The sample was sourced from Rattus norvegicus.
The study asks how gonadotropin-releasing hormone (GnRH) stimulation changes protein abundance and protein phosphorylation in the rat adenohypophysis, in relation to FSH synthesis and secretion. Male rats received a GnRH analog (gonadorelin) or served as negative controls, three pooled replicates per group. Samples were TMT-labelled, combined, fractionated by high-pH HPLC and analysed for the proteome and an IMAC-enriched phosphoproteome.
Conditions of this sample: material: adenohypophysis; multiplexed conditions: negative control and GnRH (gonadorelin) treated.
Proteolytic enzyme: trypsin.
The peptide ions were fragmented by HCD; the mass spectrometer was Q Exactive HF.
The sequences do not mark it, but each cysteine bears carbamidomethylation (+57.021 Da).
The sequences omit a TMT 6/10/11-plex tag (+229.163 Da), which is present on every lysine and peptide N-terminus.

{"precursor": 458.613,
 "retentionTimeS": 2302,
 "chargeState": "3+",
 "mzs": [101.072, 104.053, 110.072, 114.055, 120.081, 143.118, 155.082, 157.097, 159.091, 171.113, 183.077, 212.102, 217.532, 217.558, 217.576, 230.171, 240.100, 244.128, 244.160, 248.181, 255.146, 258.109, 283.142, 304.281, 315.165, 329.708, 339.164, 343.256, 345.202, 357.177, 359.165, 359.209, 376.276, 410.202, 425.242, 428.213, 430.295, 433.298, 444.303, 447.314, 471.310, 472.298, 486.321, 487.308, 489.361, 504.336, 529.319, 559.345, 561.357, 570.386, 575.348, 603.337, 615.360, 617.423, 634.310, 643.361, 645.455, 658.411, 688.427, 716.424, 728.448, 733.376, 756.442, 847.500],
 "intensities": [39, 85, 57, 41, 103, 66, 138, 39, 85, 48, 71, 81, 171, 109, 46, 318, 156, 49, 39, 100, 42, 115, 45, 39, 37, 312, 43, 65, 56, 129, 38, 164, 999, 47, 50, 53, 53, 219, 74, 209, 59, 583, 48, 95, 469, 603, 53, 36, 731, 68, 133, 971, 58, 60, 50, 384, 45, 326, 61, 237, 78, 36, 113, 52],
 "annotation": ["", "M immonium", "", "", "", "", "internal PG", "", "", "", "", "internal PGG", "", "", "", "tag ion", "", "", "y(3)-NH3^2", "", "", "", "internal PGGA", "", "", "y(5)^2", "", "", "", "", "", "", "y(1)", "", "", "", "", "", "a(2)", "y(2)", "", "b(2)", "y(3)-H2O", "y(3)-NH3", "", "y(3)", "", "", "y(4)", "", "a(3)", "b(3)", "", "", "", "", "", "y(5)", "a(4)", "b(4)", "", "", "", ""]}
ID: ELMIPGGAK - 0.99
Modifications: only the fixed ones
Monoisotopic mass: 1372.8154 Da
Bond coverage: 7 of 8
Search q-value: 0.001
Protein: Dihydropyrimidinase-related protein 5 (Dpysl5, Q9JHU0)
Measured neutral mass: 1372.817 Da
Order taken from the database: E1-L2